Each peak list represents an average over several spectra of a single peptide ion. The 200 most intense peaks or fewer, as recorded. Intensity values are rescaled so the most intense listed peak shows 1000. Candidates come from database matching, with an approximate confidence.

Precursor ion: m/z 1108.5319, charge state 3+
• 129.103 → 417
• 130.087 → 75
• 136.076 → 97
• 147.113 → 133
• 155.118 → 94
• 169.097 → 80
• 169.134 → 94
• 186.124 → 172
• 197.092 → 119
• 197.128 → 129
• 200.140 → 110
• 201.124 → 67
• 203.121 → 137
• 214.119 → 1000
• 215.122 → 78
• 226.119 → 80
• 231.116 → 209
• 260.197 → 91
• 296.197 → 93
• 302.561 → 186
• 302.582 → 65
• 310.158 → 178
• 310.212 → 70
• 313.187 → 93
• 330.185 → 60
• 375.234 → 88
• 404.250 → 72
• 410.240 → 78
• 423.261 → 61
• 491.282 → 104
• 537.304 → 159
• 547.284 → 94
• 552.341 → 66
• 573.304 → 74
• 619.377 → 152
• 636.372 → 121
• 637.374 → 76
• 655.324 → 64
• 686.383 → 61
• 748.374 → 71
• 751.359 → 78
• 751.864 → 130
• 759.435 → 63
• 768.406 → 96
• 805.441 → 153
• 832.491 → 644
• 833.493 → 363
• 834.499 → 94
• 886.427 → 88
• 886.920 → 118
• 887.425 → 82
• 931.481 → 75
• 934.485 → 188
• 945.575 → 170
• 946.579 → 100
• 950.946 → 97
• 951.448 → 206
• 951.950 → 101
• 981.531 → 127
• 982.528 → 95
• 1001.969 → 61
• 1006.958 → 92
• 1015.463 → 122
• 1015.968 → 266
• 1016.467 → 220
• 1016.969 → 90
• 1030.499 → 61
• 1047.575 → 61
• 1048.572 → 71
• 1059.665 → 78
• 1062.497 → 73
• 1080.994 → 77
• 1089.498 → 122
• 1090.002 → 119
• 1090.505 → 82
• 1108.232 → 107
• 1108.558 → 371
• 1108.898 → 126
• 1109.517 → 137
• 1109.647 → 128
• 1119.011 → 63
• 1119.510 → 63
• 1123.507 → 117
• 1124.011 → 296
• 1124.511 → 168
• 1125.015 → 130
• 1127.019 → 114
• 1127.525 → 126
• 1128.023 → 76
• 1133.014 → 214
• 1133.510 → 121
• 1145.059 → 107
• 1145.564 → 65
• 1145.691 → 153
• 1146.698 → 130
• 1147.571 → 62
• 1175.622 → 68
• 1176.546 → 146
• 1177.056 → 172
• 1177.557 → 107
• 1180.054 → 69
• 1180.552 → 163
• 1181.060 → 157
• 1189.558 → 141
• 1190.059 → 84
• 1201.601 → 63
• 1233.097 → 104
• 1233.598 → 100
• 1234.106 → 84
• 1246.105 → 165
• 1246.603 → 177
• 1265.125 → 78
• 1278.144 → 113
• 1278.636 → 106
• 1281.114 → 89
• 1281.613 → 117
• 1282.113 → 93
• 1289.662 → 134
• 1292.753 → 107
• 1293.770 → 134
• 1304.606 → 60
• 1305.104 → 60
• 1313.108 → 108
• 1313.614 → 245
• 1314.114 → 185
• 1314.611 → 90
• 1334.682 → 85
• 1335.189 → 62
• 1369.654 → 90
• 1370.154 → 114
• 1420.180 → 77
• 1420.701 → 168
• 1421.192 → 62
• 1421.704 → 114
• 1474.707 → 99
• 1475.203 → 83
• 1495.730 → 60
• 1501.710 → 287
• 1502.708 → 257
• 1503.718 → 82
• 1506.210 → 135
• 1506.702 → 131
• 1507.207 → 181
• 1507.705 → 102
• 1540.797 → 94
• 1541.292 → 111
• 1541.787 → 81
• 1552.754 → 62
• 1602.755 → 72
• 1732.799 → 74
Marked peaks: 147.113 is y1+; 404.250 is y4+; 491.282 is y5+; 619.377 is y6+; 805.441 is y8+; 934.485 is y9+; 1047.575 is y10+; 1175.622 is y11+; 1289.662 is y12+; 1420.701 is y13+; 1062.497 is y17++; 1127.019 is y18++; 1176.546 is y19++; 1233.097 is y20++; 1313.108 is y21++; 1369.654 is y22++; 1420.180 is y23++; 1506.210 is y25++; 214.119 is b2+; 313.187 is b3+; 886.920 is b14++; 129.103 is y1-H2O+; 130.087 is y1-NH3+; 1030.499 is y17-CH4SO++; 1281.114 is y21-CH4SO++; 1304.606 is y21-NH3++; 197.092 is b2-NH3+; 186.124 is a2+; 215.122 is b2+ 13C; 887.425 is b14++ 13C; 1048.572 is y10+ 13C; 1127.525 is y18++ 13C; 1128.023 is y18++ 13C2; 1177.056 is y19++ 13C; 1177.557 is y19++ 13C2; 1233.598 is y20++ 13C; 1234.106 is y20++ 13C2; 1281.613 is y21-CH4SO++ 13C; 1282.113 is y21-CH4SO++ 13C2; 1305.104 is y21-NH3++ 13C; 1313.614 is y21++ 13C; 1314.114 is y21++ 13C2; 1314.611 is y21++ 13C3; 1370.154 is y22++ 13C; 1421.704 is y13+ 13C; 1506.702 is y25++ 13C; 1507.207 is y25++ 13C2; 1507.705 is y25++ 13C3
Ranked matches:
* VNVGDTLC[Carbamidomethyl]IVEAM[Oxidation]K[Biotin]MMNQIEADKSGTVK [favoured, 65%]
* VNVGDTLC[Carbamidomethyl]IVEAMK[Biotin]M[Oxidation]MNQIEADKSGTVK [outside chance, 30%]
These differ only in where the modification sits.

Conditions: Source organism: Escherichia coli. Fragmented by HCD.